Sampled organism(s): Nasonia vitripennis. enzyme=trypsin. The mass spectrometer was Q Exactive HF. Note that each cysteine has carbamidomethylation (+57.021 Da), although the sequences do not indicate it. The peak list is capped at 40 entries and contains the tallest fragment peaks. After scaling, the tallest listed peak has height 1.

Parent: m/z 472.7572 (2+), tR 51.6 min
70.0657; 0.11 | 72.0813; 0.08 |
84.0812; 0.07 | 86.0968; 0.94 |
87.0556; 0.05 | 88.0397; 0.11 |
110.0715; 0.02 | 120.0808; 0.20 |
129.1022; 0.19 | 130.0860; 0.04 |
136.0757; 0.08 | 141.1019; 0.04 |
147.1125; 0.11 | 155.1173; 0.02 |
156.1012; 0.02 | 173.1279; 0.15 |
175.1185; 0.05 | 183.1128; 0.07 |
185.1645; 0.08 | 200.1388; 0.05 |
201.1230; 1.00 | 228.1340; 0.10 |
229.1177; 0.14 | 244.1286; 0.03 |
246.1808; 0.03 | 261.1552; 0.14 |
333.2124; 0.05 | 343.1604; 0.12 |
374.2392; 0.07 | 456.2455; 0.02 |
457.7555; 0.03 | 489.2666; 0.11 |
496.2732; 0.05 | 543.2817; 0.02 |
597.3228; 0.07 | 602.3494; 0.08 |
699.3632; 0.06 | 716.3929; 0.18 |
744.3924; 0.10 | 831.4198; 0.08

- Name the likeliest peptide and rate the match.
  LSFTYSVK
Match confidence: 99%

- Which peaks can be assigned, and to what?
  - 72.0813: immonium V
- 84.0812: immonium K-NH3
- 86.0968: immonium L/I
- 120.0808: immonium F
- 129.1022: y1-H2O
- 130.0860: y1-NH3
- 136.0757: immonium Y
- 147.1125: y1
- 173.1279: a2
- 183.1128: b2-H2O
- 201.1230: b2
- 246.1808: y2
- 333.2124: y3
- 496.2732: y4
- 597.3228: y5
- 744.3924: y6
- 831.4198: y7
Apparently also in the isolation window: DLNLDINK (2+, m/z 472.76): b2 229.1177, y2 261.1552, b3 343.1604, y3 374.2392, b4 456.2455, y4 489.2666, y5 602.3494, y6 716.3929